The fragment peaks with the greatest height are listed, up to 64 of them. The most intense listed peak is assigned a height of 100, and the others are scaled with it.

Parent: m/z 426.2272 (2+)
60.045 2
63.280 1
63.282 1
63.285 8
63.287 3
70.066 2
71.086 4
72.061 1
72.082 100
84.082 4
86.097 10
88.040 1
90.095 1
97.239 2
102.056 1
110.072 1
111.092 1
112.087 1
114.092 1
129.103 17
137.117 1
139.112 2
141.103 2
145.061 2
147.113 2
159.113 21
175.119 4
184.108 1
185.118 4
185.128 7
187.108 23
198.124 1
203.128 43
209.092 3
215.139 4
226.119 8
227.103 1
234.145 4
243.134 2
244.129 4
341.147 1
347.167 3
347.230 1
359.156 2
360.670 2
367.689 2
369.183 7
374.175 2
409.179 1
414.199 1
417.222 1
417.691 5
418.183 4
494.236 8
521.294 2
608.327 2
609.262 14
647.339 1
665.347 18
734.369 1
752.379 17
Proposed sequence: VSGSSSISK (99%)
Mass error: +0.3 ppm
Matched intensity: 61%
Source protein: Regulator of chromosome condensation (Rcc1, P25171)
Organism: Drosophila melanogaster
Observed mass: 850.440 Da
Assignments:
60.045 2 S immonium
63.280 1 ?
63.282 1 ?
63.285 8 ?
63.287 3 ?
70.066 2 ?
71.086 4 ?
72.061 1 ?
72.082 100 V immonium
84.082 4 K-NH3 immonium
86.097 10 L/I immonium
88.040 1 ?
90.095 1 ?
97.239 2 ?
102.056 1 ?
110.072 1 ?
111.092 1 ?
112.087 1 ?
114.092 1 ?
129.103 17 y(1)-H2O
137.117 1 ?
139.112 2 ?
141.103 2 ?
145.061 2 int. SG
147.113 2 y(1)
159.113 21 a(2)
175.119 4 ?
184.108 1 ?
185.118 4 ?
185.128 7 ?
187.108 23 b(2)
198.124 1 ?
203.128 43 ?
209.092 3 ?
215.139 4 ?
226.119 8 b(3)-H2O
227.103 1 ?
234.145 4 y(2)
243.134 2 ?
244.129 4 b(3)
341.147 1 ?
347.167 3 ?
347.230 1 y(3)
359.156 2 ?
360.670 2 ?
367.689 2 y(8)-H2O(2+)
369.183 7 ?
374.175 2 ?
409.179 1 ?
414.199 1 ?
417.222 1 parent-H2O(2+)
417.691 5 ?
418.183 4 ?
494.236 8 ?
521.294 2 y(5)
608.327 2 y(6)
609.262 14 ?
647.339 1 y(7)-H2O
665.347 18 y(7)
734.369 1 y(8)-H2O
752.379 17 y(8)

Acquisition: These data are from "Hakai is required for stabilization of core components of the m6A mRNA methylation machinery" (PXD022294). The sample was sourced from Drosophila melanogaster. Sample details: strain: S2R+; material: cells; silac mix: Hakai knockdown (heavy) vs lacZ control knockdown (light), forward. Cleaved with trypsin. MS2 spectra: HCD, acquired on Q Exactive Plus.